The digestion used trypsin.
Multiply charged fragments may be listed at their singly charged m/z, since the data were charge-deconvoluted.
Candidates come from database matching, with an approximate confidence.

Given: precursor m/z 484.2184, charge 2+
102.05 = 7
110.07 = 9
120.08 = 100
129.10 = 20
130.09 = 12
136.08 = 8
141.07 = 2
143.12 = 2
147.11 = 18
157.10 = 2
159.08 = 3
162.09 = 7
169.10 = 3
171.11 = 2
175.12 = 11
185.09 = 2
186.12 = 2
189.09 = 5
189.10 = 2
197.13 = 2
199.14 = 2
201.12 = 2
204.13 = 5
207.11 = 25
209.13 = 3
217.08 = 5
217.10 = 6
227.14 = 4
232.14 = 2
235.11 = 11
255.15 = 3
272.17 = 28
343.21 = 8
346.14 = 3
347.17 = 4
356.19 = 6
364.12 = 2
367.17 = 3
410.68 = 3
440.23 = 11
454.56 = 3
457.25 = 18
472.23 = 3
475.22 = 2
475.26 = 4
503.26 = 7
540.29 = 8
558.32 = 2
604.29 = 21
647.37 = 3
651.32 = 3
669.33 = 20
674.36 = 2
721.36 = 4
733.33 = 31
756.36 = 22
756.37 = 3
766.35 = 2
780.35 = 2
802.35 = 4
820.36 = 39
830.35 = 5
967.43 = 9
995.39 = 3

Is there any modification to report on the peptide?
Yes, record oxidation on M4.

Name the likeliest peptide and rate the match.
1. FSEM[+15.9949]NAPR, probability 99%

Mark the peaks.
y1 (175.12), y2 (272.17), y3 (343.21), y4 (457.25), y5 (604.29), y6 (733.33), y6++ (367.17), y7 (820.36), y7++ (410.68), b2 (235.11), y2-NH3 (255.15), y4-NH3 (440.23), y5-CH4SO (540.29), y6-CH4SO (669.33), y7-CH4SO (756.36), y7-H2O (802.35), b2-H2O (217.10), b3-H2O (346.14), a2 (207.11), prec (967.43), AP internal (169.10), SE-CO internal (189.09), SE internal (217.08), SEM[+15.9949] internal (364.12), imm E (102.05), imm F (120.08)

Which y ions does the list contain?
y1, y2, y3, y4, y5, y6 and y7.